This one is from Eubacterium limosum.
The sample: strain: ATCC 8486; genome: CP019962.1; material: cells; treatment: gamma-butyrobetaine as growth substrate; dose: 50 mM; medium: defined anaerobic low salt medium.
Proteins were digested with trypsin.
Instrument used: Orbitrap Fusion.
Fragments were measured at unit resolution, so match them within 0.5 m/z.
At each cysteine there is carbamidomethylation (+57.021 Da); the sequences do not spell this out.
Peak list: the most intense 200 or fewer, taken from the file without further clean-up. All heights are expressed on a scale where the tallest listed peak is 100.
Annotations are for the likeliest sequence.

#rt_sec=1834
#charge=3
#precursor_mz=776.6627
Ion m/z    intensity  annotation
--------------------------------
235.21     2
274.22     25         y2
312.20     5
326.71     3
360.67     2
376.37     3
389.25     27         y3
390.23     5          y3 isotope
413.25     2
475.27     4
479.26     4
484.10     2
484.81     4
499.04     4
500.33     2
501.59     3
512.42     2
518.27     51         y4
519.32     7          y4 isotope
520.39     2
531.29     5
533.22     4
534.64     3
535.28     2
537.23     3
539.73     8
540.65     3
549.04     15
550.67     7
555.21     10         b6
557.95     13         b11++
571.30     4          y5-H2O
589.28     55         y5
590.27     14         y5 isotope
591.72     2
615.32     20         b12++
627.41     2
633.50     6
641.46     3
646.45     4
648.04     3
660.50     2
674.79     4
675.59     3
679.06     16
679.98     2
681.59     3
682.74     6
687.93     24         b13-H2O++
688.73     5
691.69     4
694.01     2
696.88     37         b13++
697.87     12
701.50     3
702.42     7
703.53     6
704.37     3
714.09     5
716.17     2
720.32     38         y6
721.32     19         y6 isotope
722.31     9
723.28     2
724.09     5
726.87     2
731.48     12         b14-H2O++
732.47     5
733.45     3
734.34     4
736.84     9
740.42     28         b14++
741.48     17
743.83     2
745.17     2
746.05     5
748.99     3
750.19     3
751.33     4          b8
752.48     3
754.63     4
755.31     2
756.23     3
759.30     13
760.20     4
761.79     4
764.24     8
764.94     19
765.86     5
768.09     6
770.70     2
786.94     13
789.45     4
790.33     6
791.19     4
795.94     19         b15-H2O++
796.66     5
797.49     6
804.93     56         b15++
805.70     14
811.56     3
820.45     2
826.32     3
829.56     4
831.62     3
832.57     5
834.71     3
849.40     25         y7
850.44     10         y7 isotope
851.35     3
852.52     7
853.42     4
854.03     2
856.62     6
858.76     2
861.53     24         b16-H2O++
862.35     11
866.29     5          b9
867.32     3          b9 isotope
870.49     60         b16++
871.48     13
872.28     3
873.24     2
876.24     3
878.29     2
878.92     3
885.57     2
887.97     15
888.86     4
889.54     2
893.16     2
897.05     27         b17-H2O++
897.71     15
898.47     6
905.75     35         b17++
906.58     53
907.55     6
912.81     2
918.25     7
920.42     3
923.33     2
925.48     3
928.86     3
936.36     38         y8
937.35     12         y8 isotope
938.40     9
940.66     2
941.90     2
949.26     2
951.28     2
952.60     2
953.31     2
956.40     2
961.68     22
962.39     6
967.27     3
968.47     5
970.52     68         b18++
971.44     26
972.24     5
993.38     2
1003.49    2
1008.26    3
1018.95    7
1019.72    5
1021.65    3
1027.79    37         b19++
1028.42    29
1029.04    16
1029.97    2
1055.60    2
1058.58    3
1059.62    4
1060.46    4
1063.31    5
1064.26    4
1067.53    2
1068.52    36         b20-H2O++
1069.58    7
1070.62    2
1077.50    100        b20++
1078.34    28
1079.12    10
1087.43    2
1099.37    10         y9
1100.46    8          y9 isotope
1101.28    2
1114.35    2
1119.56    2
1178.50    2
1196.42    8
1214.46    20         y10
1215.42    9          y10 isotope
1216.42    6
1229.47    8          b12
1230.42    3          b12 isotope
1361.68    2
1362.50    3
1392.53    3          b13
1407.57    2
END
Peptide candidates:
- GHGDSTPVDTFDYSEMAEDVR: 99%
Mods: none
Molecular formula: C97H142N26O39S
Monoisotopic mass: 2326.9648 Da
Precursor error: +0.6 ppm
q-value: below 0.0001
Measured neutral mass: 2326.966 Da